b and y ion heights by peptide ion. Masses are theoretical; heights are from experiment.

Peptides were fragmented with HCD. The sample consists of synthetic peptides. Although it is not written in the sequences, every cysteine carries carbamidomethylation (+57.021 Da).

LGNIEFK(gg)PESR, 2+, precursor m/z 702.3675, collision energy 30
171.113: I = 10 b2
175.119: I = 4 y1
262.151: I = 16 y2
285.156: I = 58 b3
391.194: I = 2 y3
398.240: I = 9 b4
439.230: I = 5 y6²⁺
488.246: I = 80 y4
503.751: I = 2 y7²⁺
527.282: I = 4 b5
560.293: I = 6 y8²⁺
617.315: I = 4 y9²⁺
645.826: I = 8 y10²⁺
674.351: I = 5 b6
730.384: I = 36 y5
877.453: I = 79 y6
916.489: I = 9 b7
1006.495: I = 100 y7
1119.579: I = 16 y8
1142.584: I = 5 b9
1233.622: I = 3 y9
1290.644: I = 3 y10

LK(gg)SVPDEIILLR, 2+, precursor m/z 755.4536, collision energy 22
175.119: I = 6 y1
288.203: I = 3 y2
356.229: I = 40 b2
401.287: I = 5 y3
443.261: I = 13 b3
514.371: I = 3 y4
542.330: I = 51 b4
627.455: I = 2 y5
698.912: I = 22 y11²⁺
871.525: I = 2 y7
968.578: I = 100 y8
996.536: I = 3 b8
1067.646: I = 17 y9
1109.620: I = 4 b9
1154.678: I = 83 y10
1222.704: I = 2 b10
1335.788: I = 4 b11

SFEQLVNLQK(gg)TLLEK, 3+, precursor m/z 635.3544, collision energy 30
147.113: I = 25 y1
235.108: I = 100 b2
276.155: I = 27 y2
364.150: I = 23 b3
389.239: I = 25 y3
423.258: I = 8 y6²⁺
487.287: I = 9 y7²⁺
492.209: I = 14 b4
502.324: I = 17 y4
543.830: I = 30 y8²⁺
600.851: I = 51 y9²⁺
603.371: I = 40 y5
605.293: I = 15 b5
650.385: I = 52 y10²⁺
704.361: I = 6 b6
706.927: I = 50 y11²⁺
770.956: I = 27 y12²⁺
835.478: I = 57 y13²⁺
845.509: I = 43 y6
909.012: I = 2 y14²⁺
931.488: I = 3 b8
973.568: I = 38 y7
1086.652: I = 20 y8
1200.695: I = 45 y9
1299.763: I = 17 y10
1412.847: I = 8 y11

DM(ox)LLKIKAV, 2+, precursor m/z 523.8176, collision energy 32
118.086: I = 20 y1
189.123: I = 42 y2
263.070: I = 100 b2
317.218: I = 34 y3
336.244: I = 1 y6²⁺
376.154: I = 57 b3
392.786: I = 10 y7²⁺
429.760: I = 5 b7²⁺
430.302: I = 18 y4
465.278: I = 32 b8²⁺
466.304: I = 15 y8²⁺
489.238: I = 19 b4
558.397: I = 38 y5
617.333: I = 3 b5
671.481: I = 37 y6
730.417: I = 27 b6
784.565: I = 32 y7
858.512: I = 8 b7
929.549: I = 4 b8

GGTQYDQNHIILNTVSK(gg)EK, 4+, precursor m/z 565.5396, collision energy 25
115.050: I = 2 b2
147.113: I = 3 y1
216.098: I = 4 b3
276.155: I = 3 y2
303.166: I = 4 y4²⁺
344.156: I = 1 b4
352.701: I = 3 y5²⁺
403.224: I = 2 y6²⁺
460.246: I = 1 y7²⁺
518.293: I = 6 y3
605.325: I = 100 y4
614.291: I = 4 b11²⁺
639.334: I = 2 y15³⁺
670.833: I = 6 b12²⁺
704.394: I = 11 y5
727.855: I = 8 b13²⁺
778.379: I = 16 b14²⁺
805.441: I = 4 y6
919.484: I = 2 y7
1227.575: I = 2 b11

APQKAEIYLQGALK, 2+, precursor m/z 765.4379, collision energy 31
147.113: I = 26 y1
169.097: I = 17 b2
260.197: I = 21 y2
297.156: I = 13 b3
331.234: I = 6 y3
388.255: I = 27 y4
425.251: I = 27 b4
496.288: I = 22 b5
516.314: I = 20 y5
571.814: I = 5 b10²⁺
600.325: I = 11 b11²⁺
617.364: I = 24 y11²⁺
625.330: I = 15 b6
629.398: I = 20 y6
635.843: I = 2 b12²⁺
681.393: I = 9 y12²⁺
729.919: I = 65 y13²⁺
738.414: I = 18 b7
792.461: I = 47 y7
901.478: I = 12 b8
905.545: I = 34 y8
1014.562: I = 11 b9
1034.588: I = 56 y9
1105.625: I = 100 y10
1142.620: I = 7 b10
1199.642: I = 7 b11
1233.720: I = 45 y11
1270.679: I = 10 b12
1361.779: I = 15 y12
1383.763: I = 2 b13

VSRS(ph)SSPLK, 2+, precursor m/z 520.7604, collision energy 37
147.113: I = 100 y1
187.108: I = 13 b2
260.197: I = 10 y2
343.209: I = 11 b3
357.250: I = 20 y3
444.282: I = 8 y4
471.226: I = 4 y8²⁺
597.239: I = 2 b5
684.271: I = 10 b6
894.408: I = 8 b8
941.445: I = 2 y8

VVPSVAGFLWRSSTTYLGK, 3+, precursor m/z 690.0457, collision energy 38
147.113: I = 29 y1
159.113: I = 18 y3²⁺
199.144: I = 26 b2
204.134: I = 100 y2
317.218: I = 42 y3
480.282: I = 15 y4
581.329: I = 7 y5
599.814: I = 4 y10²⁺
656.356: I = 4 y11²⁺
682.377: I = 3 y6
729.891: I = 4 y12²⁺
758.401: I = 17 y13²⁺
769.409: I = 2 y7
793.920: I = 35 y14²⁺
794.928: I = 9 b15²⁺
843.454: I = 20 y15²⁺
856.441: I = 6 y8
886.970: I = 28 y16²⁺
935.497: I = 11 y17²⁺
1012.542: I = 6 y9
1198.621: I = 13 y10
1311.706: I = 9 y11
1515.795: I = 7 y13
1586.833: I = 5 y14
1588.848: I = 2 b15

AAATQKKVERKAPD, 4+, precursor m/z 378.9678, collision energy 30
143.081: I = 46 b2
231.098: I = 63 y2
407.725: I = 10 y7²⁺
433.917: I = 80 y11³⁺
457.597: I = 100 y12³⁺
471.772: I = 29 y8²⁺
481.276: I = 64 y13³⁺
535.819: I = 52 y9²⁺
599.849: I = 31 y10²⁺
606.365: I = 11 b11²⁺
641.883: I = 7 b12²⁺
650.373: I = 64 y11²⁺
685.891: I = 16 y12²⁺
715.373: I = 13 y6
814.442: I = 23 y7
942.537: I = 14 y8

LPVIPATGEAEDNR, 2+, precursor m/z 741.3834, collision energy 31
175.119: I = 9 y1
211.144: I = 23 b2
289.162: I = 17 y2
310.213: I = 46 b3
404.189: I = 2 y3
423.297: I = 9 b4
530.239: I = 17 y10²⁺
586.781: I = 3 y11²⁺
604.269: I = 5 y5
790.333: I = 5 y7
891.380: I = 8 y8
962.417: I = 4 y9
1059.470: I = 100 y10
1172.554: I = 8 y11
1271.623: I = 5 y12

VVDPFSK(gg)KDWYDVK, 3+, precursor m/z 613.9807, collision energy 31
147.113: I = 12 y1
199.144: I = 23 b2
246.181: I = 33 y2
314.171: I = 12 b3
361.208: I = 6 y3
477.240: I = 1 y7²⁺
524.271: I = 4 y4
598.309: I = 2 y8²⁺
641.825: I = 14 y9²⁺
710.351: I = 8 y5
715.359: I = 11 y10²⁺
763.886: I = 100 y11²⁺
797.880: I = 1 b12²⁺
821.399: I = 55 y12²⁺
825.378: I = 6 y6
870.933: I = 14 y13²⁺
953.473: I = 6 y7
1195.611: I = 2 y8
1429.711: I = 1 y10

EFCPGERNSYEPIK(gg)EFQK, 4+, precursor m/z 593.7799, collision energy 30
147.113: I = 17 y1
275.171: I = 6 y2
277.118: I = 6 b2
397.214: I = 8 y5²⁺
422.240: I = 13 y3
437.149: I = 5 b3
502.282: I = 100 y7²⁺
539.225: I = 6 b9²⁺
551.282: I = 24 y4
566.803: I = 1 y8²⁺
594.632: I = 3 y13³⁺
613.639: I = 2 y14³⁺
620.756: I = 2 b10²⁺
645.990: I = 46 y15³⁺
685.278: I = 2 b11²⁺
699.334: I = 8 y16³⁺
793.420: I = 59 y5
906.504: I = 13 y6
919.955: I = 9 y14²⁺
968.482: I = 10 y15²⁺
1003.557: I = 64 y7
1077.442: I = 2 b9
1132.600: I = 5 y8
1369.548: I = 2 b11